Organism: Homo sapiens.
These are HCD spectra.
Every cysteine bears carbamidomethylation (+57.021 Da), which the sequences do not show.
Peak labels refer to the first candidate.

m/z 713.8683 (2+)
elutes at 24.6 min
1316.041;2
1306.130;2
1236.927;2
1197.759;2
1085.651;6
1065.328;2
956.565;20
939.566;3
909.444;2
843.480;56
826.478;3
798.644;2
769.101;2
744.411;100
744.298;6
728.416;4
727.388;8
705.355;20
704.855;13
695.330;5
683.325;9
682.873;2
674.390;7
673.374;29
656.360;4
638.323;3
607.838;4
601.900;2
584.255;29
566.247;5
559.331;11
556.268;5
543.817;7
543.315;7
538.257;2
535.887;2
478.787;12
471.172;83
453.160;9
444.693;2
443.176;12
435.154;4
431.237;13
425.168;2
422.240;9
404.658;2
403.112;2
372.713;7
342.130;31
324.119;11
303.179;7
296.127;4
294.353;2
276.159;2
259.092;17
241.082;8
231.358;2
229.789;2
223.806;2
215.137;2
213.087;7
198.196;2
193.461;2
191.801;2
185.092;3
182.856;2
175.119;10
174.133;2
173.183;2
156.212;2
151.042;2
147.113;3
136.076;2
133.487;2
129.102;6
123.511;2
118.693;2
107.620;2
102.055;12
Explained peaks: 175.119 (y1 +R), 303.179 (y2 +Q), 431.237 (y3 +Q), 559.331 (y4 +K), 673.374 (y5 +N), 744.411 (y6 +A), 372.713 (y6^2), 843.480 (y7 +V), 422.240 (y7^2), 956.565 (y8 +L), 478.787 (y8^2), 213.087 (b2 +[Gln->pyro-Glu]-QT), 342.130 (b3 +E), 471.172 (b4 +E), 584.255 (b5 +L), 683.325 (b6 +V), 727.388 (y6-NH3), 324.119 (b3-H2O), 453.160 (b4-H2O), 566.247 (b5-H2O), 185.092 (a2), 443.176 (a4), 705.355 (p-NH3^2), 241.082 (internal-EE-H2O), 259.092 (internal-EE), 102.055 (E immonium)
Ranked matches:
* [Gln->pyro-Glu]-QTEELVANKQQR, 0.99
Modifications: cyclisation to pyroglutamate on the N-terminus
Mass error: +0.6 ppm
Share of listed intensity explained: 76%
Backbone bonds with an ion: 10 of 11
Organism: Homo sapiens
Neutral mass: 1425.722 Da
Residues whose order the peaks leave open: Q1-T2